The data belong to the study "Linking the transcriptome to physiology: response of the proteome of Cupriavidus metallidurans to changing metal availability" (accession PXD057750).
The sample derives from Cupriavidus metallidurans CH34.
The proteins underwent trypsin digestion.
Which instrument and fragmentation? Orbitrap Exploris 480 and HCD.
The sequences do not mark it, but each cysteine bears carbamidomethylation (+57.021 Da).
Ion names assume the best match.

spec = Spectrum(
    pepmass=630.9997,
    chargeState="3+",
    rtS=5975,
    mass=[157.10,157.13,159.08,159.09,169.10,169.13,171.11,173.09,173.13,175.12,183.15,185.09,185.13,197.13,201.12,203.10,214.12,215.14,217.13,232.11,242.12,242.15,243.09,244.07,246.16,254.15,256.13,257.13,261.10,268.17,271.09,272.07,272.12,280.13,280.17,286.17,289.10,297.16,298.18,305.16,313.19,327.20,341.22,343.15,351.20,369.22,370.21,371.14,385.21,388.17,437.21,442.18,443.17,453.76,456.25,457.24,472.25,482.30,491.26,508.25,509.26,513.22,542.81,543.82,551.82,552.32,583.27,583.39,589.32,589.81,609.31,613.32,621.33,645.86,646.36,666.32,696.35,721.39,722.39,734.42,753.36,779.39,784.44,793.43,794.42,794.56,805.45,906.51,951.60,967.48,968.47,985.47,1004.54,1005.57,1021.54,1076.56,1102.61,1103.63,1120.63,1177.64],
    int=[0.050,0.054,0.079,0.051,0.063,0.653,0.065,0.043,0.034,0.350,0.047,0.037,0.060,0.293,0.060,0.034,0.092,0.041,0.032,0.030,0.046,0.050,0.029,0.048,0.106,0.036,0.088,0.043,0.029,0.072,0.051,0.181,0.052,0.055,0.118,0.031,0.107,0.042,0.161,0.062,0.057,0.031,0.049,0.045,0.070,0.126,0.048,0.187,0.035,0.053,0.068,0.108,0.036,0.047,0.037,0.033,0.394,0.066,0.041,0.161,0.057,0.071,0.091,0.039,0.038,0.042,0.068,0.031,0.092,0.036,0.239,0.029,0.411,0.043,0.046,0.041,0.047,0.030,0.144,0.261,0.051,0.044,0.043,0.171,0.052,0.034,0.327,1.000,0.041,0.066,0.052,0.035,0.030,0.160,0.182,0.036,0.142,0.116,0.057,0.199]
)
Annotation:
  157.10 int GV
  157.13 int AL-CO
  171.11 int VA
  175.12 y1
  185.13 int AL
  214.12 int AAA
  242.15 int VAA
  246.16 y2
  261.10 a2
  271.09 b2-H2O
  272.07 b2-NH3
  272.12 int GVD
  289.10 b2
  305.16 y5 2+
  313.19 int VAAA
  327.20 int AAAL
  341.22 int ALGV
  371.14 b3-NH3
  385.21 int LGVD
  388.17 b3
  442.18 b4-NH3
  453.76 y8 2+
  472.25 y4
  513.22 b5-NH3
  583.27 b6-H2O
  589.32 y11 2+
  609.31 y5
  645.86 y12 2+
  646.36 y12 2+ M+1
  696.35 b7-H2O
  722.39 y6
  753.36 b8-H2O
  793.43 y7
  906.51 y8
  967.48 b10-H2O
  985.47 b10
  1021.54 y9
  1102.61 y10-H2O
  1120.63 y10
  1177.64 y11
What it could be:
1) QCVAAALGVDLALHPEAR (prob. 99%)
Modifications: only the fixed ones
Monoisotopic mass: 1889.9782 Da
Mass error: -0.5 ppm
Share of listed intensity explained: 49%
Cleavages seen: 13 of 17
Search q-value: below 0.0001
Protein match: Competence-damage protein (Rmet_2064, Q1LLN3)
Location: 79-96
Taxon: Cupriavidus metallidurans
Probable second peptide in the scan: SAPVTAIIAFDR, 2+, precursor 630.85. Ions: b2 159.08, b3 256.13, y3 437.21, b5 456.25, y4 508.25, y5 621.33, y6 734.42, y7 805.45, y9 1005.57